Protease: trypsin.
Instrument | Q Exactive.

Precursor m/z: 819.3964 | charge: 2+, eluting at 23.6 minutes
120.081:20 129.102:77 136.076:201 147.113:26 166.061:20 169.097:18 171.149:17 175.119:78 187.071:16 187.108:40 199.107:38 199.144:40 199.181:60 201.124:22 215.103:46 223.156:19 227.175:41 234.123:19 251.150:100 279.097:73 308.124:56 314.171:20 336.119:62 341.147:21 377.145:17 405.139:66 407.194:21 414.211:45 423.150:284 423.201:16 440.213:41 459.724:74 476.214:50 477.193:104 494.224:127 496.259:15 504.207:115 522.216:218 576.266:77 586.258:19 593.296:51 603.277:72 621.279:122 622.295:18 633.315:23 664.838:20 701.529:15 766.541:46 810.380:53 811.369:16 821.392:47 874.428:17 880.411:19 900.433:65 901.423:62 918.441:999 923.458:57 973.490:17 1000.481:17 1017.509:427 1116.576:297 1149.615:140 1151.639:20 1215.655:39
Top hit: SGYDVVVPSTHYASR
Probability: 0.99
Formula: C72H108N20O24
Calculated mass: 1636.7845 Da
Share of listed intensity explained: 75%
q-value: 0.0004
Measured neutral mass: 1636.778 Da
Order not fixed by the main ion series: S1-Y3, S9-T10, H11-S14
Identified fragments: 175.119 is y1 | 633.315 is y5 | 821.392 is y7 | 918.441 is y8 | 459.724 is y8^2 | 1017.509 is y9 | 1116.576 is y10 | 1215.655 is y11 | 308.124 is b3 | 423.150 is b4 | 522.216 is b5 | 621.279 is b6 | 900.433 is y8-18 | 901.423 is y8-17 | 1000.481 is y9-17 | 405.139 is b4-18 | 504.207 is b5-18 | 603.277 is b6-18 | 494.224 is a5 | 593.296 is a6 | 810.380 is precursor-18^2 | 171.149 is int. VV-28 | 187.108 is int. DV-28 | 199.144 is int. VV | 215.103 is int. DV | 279.097 is int. YD | 314.171 is int. DVV | 336.119 is int. GYD | 423.201 is int. PSTH | 586.258 is int. PSTHY | 136.076 is immonium Y